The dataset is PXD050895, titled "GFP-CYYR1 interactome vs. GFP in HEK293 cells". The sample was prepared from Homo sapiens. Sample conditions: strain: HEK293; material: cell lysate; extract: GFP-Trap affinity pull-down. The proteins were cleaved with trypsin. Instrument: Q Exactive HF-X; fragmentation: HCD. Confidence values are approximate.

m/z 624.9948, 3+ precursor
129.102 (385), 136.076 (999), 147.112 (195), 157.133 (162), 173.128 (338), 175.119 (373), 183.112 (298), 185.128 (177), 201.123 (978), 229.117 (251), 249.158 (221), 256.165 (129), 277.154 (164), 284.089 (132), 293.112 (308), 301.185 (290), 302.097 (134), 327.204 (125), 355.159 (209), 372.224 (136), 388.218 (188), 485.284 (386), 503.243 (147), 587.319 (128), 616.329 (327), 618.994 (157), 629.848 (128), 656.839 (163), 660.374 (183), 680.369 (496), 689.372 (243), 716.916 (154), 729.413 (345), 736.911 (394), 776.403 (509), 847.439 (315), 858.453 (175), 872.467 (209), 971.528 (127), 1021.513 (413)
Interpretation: EGDVLTLLESEREARR
Certainty: 90%
Modified residues: none | Formula: C77H133N25O29 | Monoisotopic mass: 1871.9701 Da | Precursor mass error: -4.0 ppm | Matched intensity: 18% | Cleavages seen: 6 of 15 | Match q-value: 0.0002 | From protein: Small ribosomal subunit protein eS28 (RPS28, P62857) | Species: Homo sapiens
Annotation: 680.37 -> y11++, 736.91 -> y12++, 175.12 -> y1, 872.47 -> y15++, 618.99 -> precursor-H2O+++, 302.10 -> b3, 284.09 -> b3-H2O, 629.85 -> y10++
Likely interfering peptide: EVYELLDSPGK/2 at m/z 625.32, with 147.11 -> y1, 229.12 -> b2, 301.19 -> y3, 388.22 -> y4, 503.24 -> y5, 616.33 -> y6, 729.41 -> y7, 858.45 -> y8, 1021.51 -> y9